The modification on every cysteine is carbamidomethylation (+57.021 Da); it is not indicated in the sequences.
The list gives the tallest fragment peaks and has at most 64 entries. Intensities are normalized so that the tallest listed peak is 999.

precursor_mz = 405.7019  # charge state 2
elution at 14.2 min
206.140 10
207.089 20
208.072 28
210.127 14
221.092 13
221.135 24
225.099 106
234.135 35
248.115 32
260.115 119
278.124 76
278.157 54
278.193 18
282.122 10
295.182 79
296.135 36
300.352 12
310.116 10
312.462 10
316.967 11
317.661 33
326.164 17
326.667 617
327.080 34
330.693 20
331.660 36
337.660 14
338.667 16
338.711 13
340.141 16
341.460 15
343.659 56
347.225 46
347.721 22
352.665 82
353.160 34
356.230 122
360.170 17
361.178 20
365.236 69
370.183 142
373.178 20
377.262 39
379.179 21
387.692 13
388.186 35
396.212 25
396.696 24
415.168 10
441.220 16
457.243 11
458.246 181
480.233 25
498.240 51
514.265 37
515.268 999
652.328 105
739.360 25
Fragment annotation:
* 207.09 = int. SH-18
* 221.09 = int. GY
* 221.14 = y_2-17
* 225.10 = int. SH
* 278.12 = b_3-18
* 278.16 = y_3-17
* 282.12 = int. SHG
* 295.18 = y_3
* 296.14 = b_3
* 326.67 = y_6(2+)
* 353.16 = b_4
* 361.18 = y_7-18(2+)
* 370.18 = y_7(2+)
* 396.70 = parent-18(2+)
* 441.22 = y_4-17
* 458.25 = y_4
* 498.24 = y_5-17
* 515.27 = y_5
* 652.33 = y_6
* 739.36 = y_7
Peptide: ASHGYGGR(+6), 99%
Molecular formula: C27[13C]6H49N13O11
Calculated mass: 809.3876 Da
Mass error: +2.1 ppm
Matched intensity: 69%
Backbone bonds with an ion: 5 of 7
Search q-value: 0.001
From protein: Hematopoietic lineage cell-specific protein (HCLS1, P14317)
Residues: 79-86
Organism: Homo sapiens
Observed mass: 809.389 Da
Order not fixed by the main ion series: G6-R8

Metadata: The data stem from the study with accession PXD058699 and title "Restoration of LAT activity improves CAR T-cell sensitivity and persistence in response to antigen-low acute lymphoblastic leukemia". The sample was taken from Homo sapiens. Experimental condition: strain: Jurkat (CD22BBz CAR clone) co-incubated with NALM6; material: cells; time: 15 min co-incubation; extract: phosphopeptides (TiO2 and Fe-NTA enrichment); fraction: high pH fraction 11. Digestion protease: trypsin. Instrument: Q Exactive HF-X (fragmentation by HCD).